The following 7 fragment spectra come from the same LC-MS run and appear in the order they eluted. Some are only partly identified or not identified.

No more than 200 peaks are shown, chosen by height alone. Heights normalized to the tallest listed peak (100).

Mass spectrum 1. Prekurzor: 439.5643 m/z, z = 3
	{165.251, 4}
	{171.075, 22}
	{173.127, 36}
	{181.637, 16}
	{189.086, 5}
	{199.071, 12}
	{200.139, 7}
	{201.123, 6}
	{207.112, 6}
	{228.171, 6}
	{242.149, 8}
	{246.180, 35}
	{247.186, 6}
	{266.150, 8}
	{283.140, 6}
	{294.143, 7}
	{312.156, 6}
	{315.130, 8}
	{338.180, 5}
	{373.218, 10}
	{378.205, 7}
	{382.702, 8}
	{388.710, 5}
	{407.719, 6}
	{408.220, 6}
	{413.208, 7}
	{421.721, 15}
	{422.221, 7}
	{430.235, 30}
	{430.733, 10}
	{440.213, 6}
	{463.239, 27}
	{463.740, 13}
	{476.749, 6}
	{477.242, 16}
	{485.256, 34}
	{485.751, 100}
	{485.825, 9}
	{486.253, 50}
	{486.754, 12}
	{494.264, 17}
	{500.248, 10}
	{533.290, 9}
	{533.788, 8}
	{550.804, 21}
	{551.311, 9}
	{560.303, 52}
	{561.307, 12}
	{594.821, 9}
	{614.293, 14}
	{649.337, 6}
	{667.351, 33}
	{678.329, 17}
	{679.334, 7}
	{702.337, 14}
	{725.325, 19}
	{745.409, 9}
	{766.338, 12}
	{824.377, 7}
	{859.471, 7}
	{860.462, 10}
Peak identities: internal-SL-CO 173.13, a2 189.09, b2-H2O 199.07, internal-SL 201.12, y2-H2O 228.17, internal-LQ 242.15, y2 246.18, y2 isotope 247.19, b3-H2O 312.16, internal-GQE 315.13, y6(2+) 373.22, y7-NH3(2+) 421.72, y7-NH3(2+) isotope 422.22, y7(2+) 430.24, y7(2+) isotope 430.73, y8-H2O(2+) 485.26, y8-NH3(2+) 485.75, y8-NH3(2+) isotope 486.25, y8-NH3(2+) 2nd isotope 486.75, y8(2+) 494.26, internal-K[+57.0215]GQE 500.25, y9(2+) 550.80, y9(2+) isotope 551.31, y5 560.30, y5 isotope 561.31, y6 745.41, y7 859.47
Possible identities:
  ESLQNK[+57.0215]GQEVK: 0.75
  another sequence or form: 0.25

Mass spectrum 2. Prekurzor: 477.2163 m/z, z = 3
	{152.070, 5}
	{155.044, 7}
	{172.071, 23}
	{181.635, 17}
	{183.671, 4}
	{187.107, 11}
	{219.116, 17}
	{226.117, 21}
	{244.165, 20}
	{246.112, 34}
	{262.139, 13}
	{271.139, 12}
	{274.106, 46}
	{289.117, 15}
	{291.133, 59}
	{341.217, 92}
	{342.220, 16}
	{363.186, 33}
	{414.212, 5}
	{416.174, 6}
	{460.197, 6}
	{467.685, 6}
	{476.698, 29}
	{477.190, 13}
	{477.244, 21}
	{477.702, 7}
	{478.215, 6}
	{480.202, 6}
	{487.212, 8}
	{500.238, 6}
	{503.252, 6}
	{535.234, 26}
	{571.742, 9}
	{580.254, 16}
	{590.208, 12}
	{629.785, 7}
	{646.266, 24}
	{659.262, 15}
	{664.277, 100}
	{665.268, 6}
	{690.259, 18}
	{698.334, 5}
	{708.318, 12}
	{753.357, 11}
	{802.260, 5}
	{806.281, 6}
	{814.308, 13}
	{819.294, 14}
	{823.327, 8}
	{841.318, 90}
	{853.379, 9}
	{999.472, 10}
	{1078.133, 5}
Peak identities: b2-NH3 155.04, b2 172.07, y2 244.17, b3 271.14, y3 341.22, y3 isotope 342.22, y7(2+) 414.21, internal-K[+58.0055]ND 416.17, internal-DAK[+58.0055]N 487.21, y9(2+) 500.24, y10-NH3(2+) 571.74, y10(2+) 580.25, y11(2+) 629.79, y9 999.47
Possible identities:
  GNVC[+57.0215]GDAK[+58.0055]NDPPK: 0.70
  another sequence or form: 0.30

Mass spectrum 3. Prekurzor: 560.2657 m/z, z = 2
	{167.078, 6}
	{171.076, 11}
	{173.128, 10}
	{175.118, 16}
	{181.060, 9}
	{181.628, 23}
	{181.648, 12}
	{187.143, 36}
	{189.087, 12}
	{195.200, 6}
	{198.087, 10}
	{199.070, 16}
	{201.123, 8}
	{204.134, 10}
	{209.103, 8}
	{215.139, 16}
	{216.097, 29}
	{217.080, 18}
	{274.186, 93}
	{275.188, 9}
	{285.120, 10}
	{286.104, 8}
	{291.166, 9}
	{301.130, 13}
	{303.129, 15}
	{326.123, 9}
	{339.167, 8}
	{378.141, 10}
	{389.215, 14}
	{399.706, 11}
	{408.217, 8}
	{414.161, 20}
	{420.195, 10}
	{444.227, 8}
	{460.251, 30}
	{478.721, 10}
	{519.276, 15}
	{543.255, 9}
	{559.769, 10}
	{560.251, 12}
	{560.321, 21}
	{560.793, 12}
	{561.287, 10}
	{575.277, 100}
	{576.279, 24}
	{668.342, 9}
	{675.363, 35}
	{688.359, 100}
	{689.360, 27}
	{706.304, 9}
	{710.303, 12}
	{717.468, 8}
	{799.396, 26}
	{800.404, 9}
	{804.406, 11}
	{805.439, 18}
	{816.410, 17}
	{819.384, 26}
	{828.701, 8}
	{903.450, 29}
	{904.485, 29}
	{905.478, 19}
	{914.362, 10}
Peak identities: y1 175.12, a2 189.09, internal-SQ-H2O 198.09, b2-H2O 199.07, internal-SQ 216.10, b2 217.08, y2 274.19, y2 isotope 275.19, internal-SSQ-H2O 285.12, b3-H2O 286.10, internal-SSQ 303.13, y3 389.22, y7-H2O(2+) 399.71, b4-H2O 414.16, y4 460.25, y5 575.28, y5 isotope 576.28, y6 688.36, y6 isotope 689.36, y7-NH3 799.40, y7-NH3 isotope 800.40, y7 816.41, y8 903.45
Possible identities:
  ESSQLDADVR: 0.99
Intensity explained: 55% | Taxon: Saccharomyces cerevisiae

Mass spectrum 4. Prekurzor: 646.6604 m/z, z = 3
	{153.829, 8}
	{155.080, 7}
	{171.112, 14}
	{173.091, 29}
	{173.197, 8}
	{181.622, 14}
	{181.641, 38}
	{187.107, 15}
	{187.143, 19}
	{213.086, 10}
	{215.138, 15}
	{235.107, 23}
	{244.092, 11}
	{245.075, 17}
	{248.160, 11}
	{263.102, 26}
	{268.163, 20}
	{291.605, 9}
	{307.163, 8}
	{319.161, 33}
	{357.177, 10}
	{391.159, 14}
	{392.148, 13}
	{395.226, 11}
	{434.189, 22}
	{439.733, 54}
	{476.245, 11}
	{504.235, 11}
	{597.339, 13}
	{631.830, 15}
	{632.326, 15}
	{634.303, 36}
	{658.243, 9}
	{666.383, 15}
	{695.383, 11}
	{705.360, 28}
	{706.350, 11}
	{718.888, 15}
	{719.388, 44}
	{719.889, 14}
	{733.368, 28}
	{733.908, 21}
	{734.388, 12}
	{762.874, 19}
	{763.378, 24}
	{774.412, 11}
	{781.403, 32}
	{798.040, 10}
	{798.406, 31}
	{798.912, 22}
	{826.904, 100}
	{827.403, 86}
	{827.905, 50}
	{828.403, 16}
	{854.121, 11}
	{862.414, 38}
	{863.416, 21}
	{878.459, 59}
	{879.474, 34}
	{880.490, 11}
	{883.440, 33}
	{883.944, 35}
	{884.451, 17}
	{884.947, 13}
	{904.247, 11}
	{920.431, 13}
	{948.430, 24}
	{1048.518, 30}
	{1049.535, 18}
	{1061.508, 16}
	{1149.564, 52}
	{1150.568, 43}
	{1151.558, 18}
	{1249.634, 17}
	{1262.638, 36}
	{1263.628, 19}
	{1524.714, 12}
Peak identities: b2-H2O 155.08, internal-IG 171.11, b2 173.09, internal-TI-CO 187.14, internal-TI 215.14, internal-DF-CO 235.11, internal-GAD 244.09, internal-DF 263.10, b3-H2O 268.16, y3 319.16, internal-IGAD 357.18, internal-GADF 391.16, y4 434.19, y11(2+) 631.83, y6 634.30, y12(2+) 705.36, y7 733.37, y13(2+) 762.87, y13(2+) isotope 763.38, y14(2+) 798.41, y14(2+) isotope 798.91, y15(2+) 826.90, y15(2+) isotope 827.40, y15(2+) 2nd isotope 827.91, y15(2+) 3rd isotope 828.40, y8 862.41, y8 isotope 863.42, y16(2+) 883.44, y16(2+) isotope 883.94, y16(2+) 2nd isotope 884.45, y16(2+) 3rd isotope 884.95, y9 1048.52, y10 1149.56, y10 isotope 1150.57, y11 1262.64, y13 1524.71
Possible identities:
  ATIGADFLTK[+58.0055]EVTVDGDK: 0.75
  another sequence or form: 0.25

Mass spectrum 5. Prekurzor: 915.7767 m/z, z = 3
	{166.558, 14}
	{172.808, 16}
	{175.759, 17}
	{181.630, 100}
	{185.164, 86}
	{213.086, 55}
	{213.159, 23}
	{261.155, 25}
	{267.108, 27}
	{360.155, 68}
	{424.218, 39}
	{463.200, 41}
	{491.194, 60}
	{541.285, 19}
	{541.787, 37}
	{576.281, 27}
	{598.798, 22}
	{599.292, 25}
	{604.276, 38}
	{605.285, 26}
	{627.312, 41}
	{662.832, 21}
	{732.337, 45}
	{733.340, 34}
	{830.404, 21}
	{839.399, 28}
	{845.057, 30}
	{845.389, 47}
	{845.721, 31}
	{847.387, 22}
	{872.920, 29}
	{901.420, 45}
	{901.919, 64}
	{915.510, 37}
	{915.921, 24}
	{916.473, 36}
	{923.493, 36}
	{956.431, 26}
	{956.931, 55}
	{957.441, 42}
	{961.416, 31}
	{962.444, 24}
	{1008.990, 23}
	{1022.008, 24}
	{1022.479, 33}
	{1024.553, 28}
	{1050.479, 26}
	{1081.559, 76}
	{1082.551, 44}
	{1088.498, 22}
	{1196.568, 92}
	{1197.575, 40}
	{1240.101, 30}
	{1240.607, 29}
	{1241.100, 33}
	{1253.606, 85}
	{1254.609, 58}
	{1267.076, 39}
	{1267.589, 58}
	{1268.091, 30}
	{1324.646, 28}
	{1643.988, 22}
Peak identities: a2 185.16, b2 213.16, y3 261.16, internal-PDF 360.16, y4 424.22, internal-PDFM 491.19, y11(2+) 541.79, y12(2+) 598.80, internal-PDFML 604.28, internal-PDFML isotope 605.29, y13(2+) 627.31, y14(2+) 662.83, internal-PDFMLQ 732.34, internal-PDFMLQ isotope 733.34, y25(3+) 845.06, y25(3+) isotope 845.39, y25(3+) 2nd isotope 845.72, y18(2+) 872.92, y19(2+) 901.42, y19(2+) isotope 901.92, y20-H2O(2+) 956.43, y20-NH3(2+) 956.93, y20-NH3(2+) isotope 957.44, y21(2+) 1022.01, y12 1196.57, y12 isotope 1197.58, y13 1253.61, y13 isotope 1254.61, y25(2+) 1267.08, y25(2+) isotope 1267.59, y25(2+) 2nd isotope 1268.09, y14 1324.65
Possible identities:
  VIPDFMLQGGDFTAGNGTGGK[+58.0055]SIYGGK: 0.30
  another sequence or form: 0.70

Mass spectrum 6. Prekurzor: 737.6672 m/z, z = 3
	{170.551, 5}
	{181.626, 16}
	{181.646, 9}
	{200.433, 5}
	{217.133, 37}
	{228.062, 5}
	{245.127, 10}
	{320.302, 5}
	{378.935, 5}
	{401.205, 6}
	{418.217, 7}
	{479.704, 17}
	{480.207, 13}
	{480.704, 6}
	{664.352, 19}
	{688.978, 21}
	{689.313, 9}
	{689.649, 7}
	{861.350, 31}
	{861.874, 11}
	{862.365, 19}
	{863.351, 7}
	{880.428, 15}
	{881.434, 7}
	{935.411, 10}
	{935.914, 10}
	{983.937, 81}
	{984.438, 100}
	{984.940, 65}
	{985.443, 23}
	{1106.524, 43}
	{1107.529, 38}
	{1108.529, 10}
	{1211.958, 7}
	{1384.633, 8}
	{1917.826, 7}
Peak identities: a2 217.13, b2 245.13, y3 418.22, y5 664.35, internal-PETDFV 689.31, y14(2+) 861.87, y7 880.43, y7 isotope 881.43, y15(2+) 935.41, y15(2+) isotope 935.91, y16(2+) 983.94, y16(2+) isotope 984.44, y16(2+) 2nd isotope 984.94, y16(2+) 3rd isotope 985.44, y9 1106.52, y9 isotope 1107.53, y9 2nd isotope 1108.53, y11 1384.63
Possible identities:
  FPPFSGH[+57.0215]YDPETDFVWGR: 0.30
  FPPFSGHYD[+57.0215]PETDFVWGR: 0.10
  another sequence or form: 0.60
Localization is not certain.

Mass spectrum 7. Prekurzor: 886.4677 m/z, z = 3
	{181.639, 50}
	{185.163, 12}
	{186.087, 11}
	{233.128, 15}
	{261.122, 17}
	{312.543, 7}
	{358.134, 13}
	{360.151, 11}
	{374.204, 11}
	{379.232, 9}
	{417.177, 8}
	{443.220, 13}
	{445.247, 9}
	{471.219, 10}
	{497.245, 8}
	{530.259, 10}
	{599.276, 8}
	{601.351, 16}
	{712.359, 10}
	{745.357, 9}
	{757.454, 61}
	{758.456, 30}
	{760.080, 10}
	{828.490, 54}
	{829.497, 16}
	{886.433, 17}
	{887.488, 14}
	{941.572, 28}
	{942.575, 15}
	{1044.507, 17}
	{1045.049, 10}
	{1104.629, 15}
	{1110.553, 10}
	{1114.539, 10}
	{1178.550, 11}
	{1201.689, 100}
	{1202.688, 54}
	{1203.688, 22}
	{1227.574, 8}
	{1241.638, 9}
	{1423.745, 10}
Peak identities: b2 186.09, internal-PY-CO 233.13, internal-PY 261.12, b4 358.13, internal-PFD 360.15, internal-PYI 374.20, y6(2+) 379.23, internal-GPFD 417.18, a5 443.22, b5 471.22, b6 599.28, y10(2+) 601.35, b7 712.36, y6 757.45, y6 isotope 758.46, y7 828.49, y7 isotope 829.50, y8 941.57, y8 isotope 942.58, y9 1104.63, y10 1201.69, y10 isotope 1202.69, y10 2nd isotope 1203.69
Possible identities:
  NADGIQLGPFDLSQPYIAPIVK[+58.0055]SR: 0.35
  another sequence or form: 0.65

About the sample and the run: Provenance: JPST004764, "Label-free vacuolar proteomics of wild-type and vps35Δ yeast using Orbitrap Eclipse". Source organism: Saccharomyces cerevisiae. The sample: strain: BY4741; material: isolated vacuoles; genotype: vps35 deletion; time: stationary phase. Protease used: trypsin. Mass spectrometer Orbitrap Eclipse, fragmentation HCD.